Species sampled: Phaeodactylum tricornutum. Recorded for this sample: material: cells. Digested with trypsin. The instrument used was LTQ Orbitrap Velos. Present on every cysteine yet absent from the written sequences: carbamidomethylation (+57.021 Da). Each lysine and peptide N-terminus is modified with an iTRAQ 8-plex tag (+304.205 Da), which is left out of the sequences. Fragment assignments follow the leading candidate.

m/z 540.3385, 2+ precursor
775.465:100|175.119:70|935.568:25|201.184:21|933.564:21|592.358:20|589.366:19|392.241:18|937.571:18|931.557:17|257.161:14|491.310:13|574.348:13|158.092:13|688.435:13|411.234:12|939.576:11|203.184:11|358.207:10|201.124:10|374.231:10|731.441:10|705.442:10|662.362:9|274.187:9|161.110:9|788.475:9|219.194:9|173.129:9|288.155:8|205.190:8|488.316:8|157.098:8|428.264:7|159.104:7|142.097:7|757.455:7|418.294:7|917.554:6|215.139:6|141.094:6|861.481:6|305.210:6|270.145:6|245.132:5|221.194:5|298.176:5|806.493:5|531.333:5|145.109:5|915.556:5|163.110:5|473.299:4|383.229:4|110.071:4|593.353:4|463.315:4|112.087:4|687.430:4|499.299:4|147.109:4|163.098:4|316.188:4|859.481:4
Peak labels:
175.12  y1
274.19  y2
488.32  y4
589.37  y5
688.44  y6
392.24  b1
491.31  b2
592.36  b3
705.44  b4
806.49  b5
158.09  y1-NH3
257.16  y2-NH3
358.21  y3-NH3
473.30  b2-H2O
574.35  b3-H2O
687.43  b4-H2O
788.48  b5-H2O
463.32  a2
531.33  parent-H2O(2+)
298.18  int TLT-H2O
316.19  int TLT
112.09  immonium R-NH3
305.21  tag ion
Candidate peptides:
  SVTLTVR - 0.99
Chemical formula: C40[13C]7H86N13[15N]O14
Calculated mass: 1078.6653 Da
Precursor mass error: -2.7 ppm
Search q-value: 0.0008
Source protein: peptidylprolyl isomerase (PHATRDRAFT_bd1648, B7S404)
Position in protein: 161-167
Protein's organism: Phaeodactylum tricornutum
Residues whose order the peaks leave open: none